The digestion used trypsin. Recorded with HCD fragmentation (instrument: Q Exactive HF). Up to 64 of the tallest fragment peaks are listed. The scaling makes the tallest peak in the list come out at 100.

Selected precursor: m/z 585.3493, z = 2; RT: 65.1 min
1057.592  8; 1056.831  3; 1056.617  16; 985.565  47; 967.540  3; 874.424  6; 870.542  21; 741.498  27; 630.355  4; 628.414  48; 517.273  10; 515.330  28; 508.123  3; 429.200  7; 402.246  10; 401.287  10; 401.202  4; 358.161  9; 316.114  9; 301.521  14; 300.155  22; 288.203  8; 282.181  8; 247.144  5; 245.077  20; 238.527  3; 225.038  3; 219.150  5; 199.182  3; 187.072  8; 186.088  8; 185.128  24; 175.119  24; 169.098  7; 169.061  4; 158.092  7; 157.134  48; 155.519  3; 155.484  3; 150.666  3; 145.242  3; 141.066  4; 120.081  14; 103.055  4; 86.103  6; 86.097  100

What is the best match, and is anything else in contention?
LADELLNLLR (prob. 99%)

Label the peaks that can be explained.
- imm(L/I), 86.097
- a2+, 157.134
- y1-NH3+, 158.092
- y1+, 175.119
- b2+, 185.128
- internal AD, 187.072
- internal DE, 245.077
- y2+, 288.203
- b3+, 300.155
- internal ADE, 316.114
- internal DEL, 358.161
- a4+, 401.202
- y3+, 401.287
- b4+, 429.200
- y4+, 515.330
- y5+, 628.414
- y6+, 741.498
- y7+, 870.542
- y8+, 985.565

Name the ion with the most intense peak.
Peak at m/z 86.097, assigned imm(L/I): the immonium ion of leucine or isoleucine.